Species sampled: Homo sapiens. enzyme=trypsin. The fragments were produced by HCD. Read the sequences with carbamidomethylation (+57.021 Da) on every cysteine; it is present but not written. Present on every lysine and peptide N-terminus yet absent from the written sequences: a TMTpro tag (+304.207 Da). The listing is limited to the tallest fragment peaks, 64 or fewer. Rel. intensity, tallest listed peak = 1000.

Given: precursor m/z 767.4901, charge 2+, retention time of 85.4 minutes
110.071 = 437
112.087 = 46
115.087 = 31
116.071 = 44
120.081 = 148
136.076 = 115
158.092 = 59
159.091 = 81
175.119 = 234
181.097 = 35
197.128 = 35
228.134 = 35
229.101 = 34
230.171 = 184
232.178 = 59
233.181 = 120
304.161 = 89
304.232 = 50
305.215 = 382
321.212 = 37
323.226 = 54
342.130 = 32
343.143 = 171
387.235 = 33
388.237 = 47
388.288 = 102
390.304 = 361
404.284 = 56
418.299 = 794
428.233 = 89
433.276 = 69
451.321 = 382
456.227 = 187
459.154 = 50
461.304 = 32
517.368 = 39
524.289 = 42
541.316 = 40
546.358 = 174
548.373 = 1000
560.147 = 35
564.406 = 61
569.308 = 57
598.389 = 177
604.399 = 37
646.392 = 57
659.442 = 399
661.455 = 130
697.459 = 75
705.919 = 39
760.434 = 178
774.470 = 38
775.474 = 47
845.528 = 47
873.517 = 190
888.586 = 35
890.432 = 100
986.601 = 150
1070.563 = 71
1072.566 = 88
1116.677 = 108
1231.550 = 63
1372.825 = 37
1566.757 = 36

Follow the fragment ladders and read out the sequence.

Precursor: m/z 767.4901; charge: 2+; neutral mass: 1532.966 Da.

y ions in order from the C-terminus, measured from water plus a proton (19.018):
y1 451.321: +432.303 = K(+304.21)
y2 548.373: +97.052 = P
y3 661.455: +113.082 = L/I
y5 888.586: +227.131 = possibly A + R, or L/I + N, or Q + V (order not shown)
y7 1116.677: +228.091 = possibly M + P, or N + N (order not shown)
Between the last y ion and the whole peptide (MH+): 417.30 = L/I with the terminal +304.21

From a start of one proton (1.007), the b ions read from the N-terminal end:
b1 418.299: +417.292 = L/I with the terminal +304.21
b3 646.392: +228.093 = possibly D + L/I, or E + V, or M + P, or N + N (order not shown)
b4 760.434: +114.042 = N
b5 873.517: +113.083 = L/I
b6 986.601: +113.084 = L/I
MH+ - H2O - last b ion: 529.36 = possibly K(+304.21) + P (order not shown)

From these steps alone: L<228.093>NLLPK. Each L may be isoleucine.

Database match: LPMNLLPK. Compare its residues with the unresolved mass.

228.093: PM, 228.093 by calculation
The whole peptide comes to 1532.961 Da, against 1532.966 measured.

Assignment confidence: 0.99
Labelled peaks:
  228.134 int NL
  229.101 int PM
  305.215 cleaved tag
  343.143 int PMN
  390.304 a_1
  418.299 b_1
  451.321 y_1
  456.227 int PMNL
  548.373 y_2
  569.308 int PMNLL
  646.392 b_3
  661.455 y_3
  760.434 b_4
  845.528 a_5
  873.517 b_5
  888.586 y_5
  986.601 b_6
  1116.677 y_7